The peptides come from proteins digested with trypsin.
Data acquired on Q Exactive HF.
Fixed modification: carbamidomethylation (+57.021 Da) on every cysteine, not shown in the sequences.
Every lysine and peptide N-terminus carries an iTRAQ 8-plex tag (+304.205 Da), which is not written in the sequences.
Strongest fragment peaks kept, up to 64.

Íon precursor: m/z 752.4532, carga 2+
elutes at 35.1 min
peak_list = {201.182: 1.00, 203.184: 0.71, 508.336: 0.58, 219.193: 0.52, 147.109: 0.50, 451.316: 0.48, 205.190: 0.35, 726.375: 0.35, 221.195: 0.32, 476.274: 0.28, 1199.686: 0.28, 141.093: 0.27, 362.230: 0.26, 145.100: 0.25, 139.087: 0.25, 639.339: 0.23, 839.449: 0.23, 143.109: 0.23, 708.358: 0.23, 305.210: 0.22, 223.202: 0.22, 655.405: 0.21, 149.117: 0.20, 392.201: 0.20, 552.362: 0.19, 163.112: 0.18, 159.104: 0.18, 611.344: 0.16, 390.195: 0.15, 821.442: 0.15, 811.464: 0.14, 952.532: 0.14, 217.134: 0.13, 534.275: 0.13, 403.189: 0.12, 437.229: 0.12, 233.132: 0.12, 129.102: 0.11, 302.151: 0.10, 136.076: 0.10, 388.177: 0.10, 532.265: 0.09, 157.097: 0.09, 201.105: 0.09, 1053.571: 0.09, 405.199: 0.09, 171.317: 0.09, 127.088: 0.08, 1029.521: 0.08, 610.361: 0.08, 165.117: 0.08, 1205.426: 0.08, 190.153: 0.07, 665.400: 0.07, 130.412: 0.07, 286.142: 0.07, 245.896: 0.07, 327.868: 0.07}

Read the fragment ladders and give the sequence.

At charge 2+, a precursor m/z of 752.4532 gives a neutral mass of 1502.892 Da.

b ions, from the N-terminus, starting at a proton (1.007):
b1 362.230: +361.223 = G with the terminal +304.21
b2 476.274: +114.044 = N
b3 639.339: +163.065 = Y
b4 726.375: +87.036 = S
b5 839.449: +113.074 = L/I
b6 952.532: +113.083 = L/I
b7 1053.571: +101.039 = T
From the last b ion to the whole peptide (MH+ - H2O): 432.32 = K(+304.21)

The peptide comes out as GNYSLITK, calculated mass 1502.892 Da. The masses do not tell L from I, so that choice is not read from the ladders.

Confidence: 0.99
Matched peaks: 136.076 imm(Y), 305.210 intact tag, 362.230 b1+, 451.316 y1+, 476.274 b2+, 552.362 y2+, 611.344 a3+, 639.339 b3+, 708.358 b4-H2O+, 726.375 b4+, 821.442 b5-H2O+, 839.449 b5+, 952.532 b6+, 1053.571 b7+